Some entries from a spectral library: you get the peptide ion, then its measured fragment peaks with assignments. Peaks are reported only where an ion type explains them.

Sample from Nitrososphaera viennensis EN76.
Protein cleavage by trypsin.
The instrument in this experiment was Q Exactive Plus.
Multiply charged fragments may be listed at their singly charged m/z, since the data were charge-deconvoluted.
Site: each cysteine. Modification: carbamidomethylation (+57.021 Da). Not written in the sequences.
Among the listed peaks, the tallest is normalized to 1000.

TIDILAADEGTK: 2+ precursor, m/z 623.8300
m=86.097 h=157 Imm-L/I
m=129.102 h=37 y1-H2O
m=147.113 h=30 y1
m=187.144 h=1000 a2
m=201.123 h=86 int ID-CO
m=215.139 h=250 b2
m=229.118 h=72 int ID
m=305.181 h=84 y3
m=330.166 h=414 b3
m=342.202 h=36 int IDI
m=371.191 h=11 int LAAD
m=413.238 h=19 int DILA
m=415.254 h=39 a4
m=416.214 h=21 y4-H2O
m=425.238 h=22 b4-H2O
m=434.224 h=100 y4
m=443.249 h=61 b4
m=549.253 h=45 y5
m=620.288 h=117 y6
m=691.326 h=264 y7
m=804.409 h=296 y8
m=917.497 h=83 y9
m=1032.521 h=428 y10
Estimated confidence: 99%

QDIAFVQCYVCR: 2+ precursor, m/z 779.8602
m=120.081 h=168 Imm-F
m=136.076 h=67 Imm-Y
m=157.134 h=25 int IA-CO
m=175.119 h=198 y1
m=185.128 h=50 int IA
m=191.118 h=13 int AF-CO
m=201.123 h=31 int DI-CO
m=216.098 h=105 a2
m=219.113 h=72 int AF
m=219.148 h=84 int FV-CO
m=226.082 h=279 b2-H2O
m=227.066 h=134 b2-NH3
m=228.135 h=25 int VQ
m=229.119 h=66 int DI
m=244.093 h=798 b2
m=247.143 h=20 int FV
m=300.156 h=68 int DIA
m=318.122 h=25 y2-NH3
m=329.182 h=72 a3
m=332.196 h=72 int IAF
m=335.150 h=191 y2
m=339.166 h=177 b3-H2O
m=340.150 h=389 b3-NH3
m=357.176 h=465 b3
m=375.202 h=13 int FVQ
m=410.203 h=201 b4-H2O
m=411.186 h=463 b4-NH3
m=417.190 h=18 y3-NH3
m=428.212 h=119 b4
m=434.220 h=101 y3
m=447.226 h=29 int DIAF
m=452.160 h=13 int QCY
m=547.288 h=28 a5
m=557.274 h=76 b5-H2O
m=558.254 h=90 b5-NH3
m=575.280 h=33 b5
m=597.283 h=144 y4
m=656.342 h=12 b6-H2O
m=674.354 h=10 b6
m=740.292 h=11 y5-NH3
m=757.313 h=341 y5
m=868.348 h=156 y6-NH3
m=885.369 h=974 y6
m=984.440 h=919 y7
m=1114.486 h=16 y8-NH3
m=1131.508 h=929 y8
m=1202.545 h=1000 y9
m=1315.632 h=266 y10
m=1430.673 h=68 y11
Estimated confidence: 99%

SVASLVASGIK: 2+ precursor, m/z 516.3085
m=72.081 h=106 Imm-V
m=84.081 h=18 Imm-K-NH3
m=86.097 h=116 Imm-L/I
m=129.103 h=32 y1-H2O
m=130.086 h=11 y1-NH3
m=131.082 h=11 int AS-CO
m=147.113 h=42 y1
m=159.076 h=34 int AS
m=159.113 h=1000 a2
m=187.108 h=395 b2
m=254.150 h=44 int ASL-H2O
m=258.144 h=59 b3
m=272.161 h=16 int ASL
m=317.217 h=17 y3
m=327.164 h=20 b4-H2O
m=404.249 h=74 y4
m=475.288 h=90 y5
m=574.356 h=104 y6
m=687.439 h=62 y7
m=774.471 h=115 y8
m=845.508 h=336 y9
Estimated confidence: 99%

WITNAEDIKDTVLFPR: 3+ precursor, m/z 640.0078
m=158.092 h=18 y1-NH3
m=159.092 h=333 Imm-W
m=175.119 h=63 y1
m=186.087 h=35 int NA
m=187.144 h=12 int IT-CO
m=210.127 h=12 y3++
m=215.138 h=14 int IT
m=216.098 h=120 int TN
m=255.149 h=413 y2-NH3
m=269.124 h=18 int TNA-H2O
m=272.175 h=1000 y2
m=287.135 h=99 int TNA
m=300.171 h=81 b2
m=316.113 h=45 int AED
m=401.220 h=15 b3
m=416.177 h=21 int TNAE
m=419.240 h=130 y3
m=430.157 h=33 int NAED
m=532.323 h=172 y4
m=631.393 h=68 y5
m=666.863 h=19 y11++
m=732.440 h=205 y6
m=847.466 h=415 y7
m=975.563 h=321 y8
m=1088.651 h=103 y9
m=1203.688 h=84 y10
m=1332.723 h=59 y11
m=1403.748 h=100 y12
m=1517.792 h=91 y13
m=1618.843 h=474 y14
m=1731.935 h=144 y15
Estimated confidence: 99%